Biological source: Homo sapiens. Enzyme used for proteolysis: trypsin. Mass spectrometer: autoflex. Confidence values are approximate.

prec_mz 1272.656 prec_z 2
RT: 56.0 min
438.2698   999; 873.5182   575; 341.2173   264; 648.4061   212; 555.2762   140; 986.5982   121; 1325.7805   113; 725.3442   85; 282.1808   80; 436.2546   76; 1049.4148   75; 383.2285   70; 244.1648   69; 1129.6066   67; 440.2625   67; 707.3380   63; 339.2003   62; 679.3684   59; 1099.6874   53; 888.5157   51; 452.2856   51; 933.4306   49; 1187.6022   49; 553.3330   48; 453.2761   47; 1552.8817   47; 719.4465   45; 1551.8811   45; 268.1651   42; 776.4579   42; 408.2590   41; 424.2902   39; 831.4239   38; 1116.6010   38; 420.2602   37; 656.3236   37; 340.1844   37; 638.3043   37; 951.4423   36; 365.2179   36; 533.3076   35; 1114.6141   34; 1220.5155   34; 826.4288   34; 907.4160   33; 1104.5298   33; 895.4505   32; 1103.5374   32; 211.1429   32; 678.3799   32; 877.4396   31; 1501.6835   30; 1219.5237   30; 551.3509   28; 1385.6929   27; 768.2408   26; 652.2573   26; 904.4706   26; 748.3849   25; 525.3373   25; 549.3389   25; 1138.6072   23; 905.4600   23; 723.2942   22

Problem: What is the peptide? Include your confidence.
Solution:
1. GIPLATGDTS[Phospho]PEPELLPGAPLPPPK - 98%

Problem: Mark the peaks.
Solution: y2 = 244.1648, y3 = 341.2173, y4 = 438.2698, y5 = 551.3509, y6 = 648.4061, y7 = 719.4465, y8 = 776.4579, y9 = 873.5182, y10 = 986.5982, y11 = 1099.6874, y13 = 1325.7805, y15 = 1551.8811, y23²⁺ = 1187.6022, b3 = 268.1651, b5 = 452.2856, b6 = 553.3330, b9 = 826.4288, b12 = 1219.5237, y4-H2O = 420.2602, y23-H3PO4²⁺ = 1138.6072, b10-H3PO4 = 895.4505, a5 = 424.2902, a6 = 525.3373, IP internal = 211.1429, PLA internal = 282.1808, LPGA internal = 339.2003, PEL internal = 340.1844, PLAT internal = 383.2285, PGAPL internal = 436.2546, PGAPLP internal = 533.3076, PLATGD internal = 555.2762, PEPELL internal = 679.3684, y15+i = 1552.8817

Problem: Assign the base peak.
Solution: m/z 438.2698 = y4; the last 4 residues (PPPK), charge 1+.

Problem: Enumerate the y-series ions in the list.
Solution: y2, y3, y4, y5, y6, y7, y8, y9, y10, y11, y13, y15 and y23.

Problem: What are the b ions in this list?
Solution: b3, b5, b6, b9 and b12.

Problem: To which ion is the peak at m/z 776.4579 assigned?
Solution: Identity of m/z 776.4579: y8 - the last 8 residues (GAPLPPPK), charge 1+.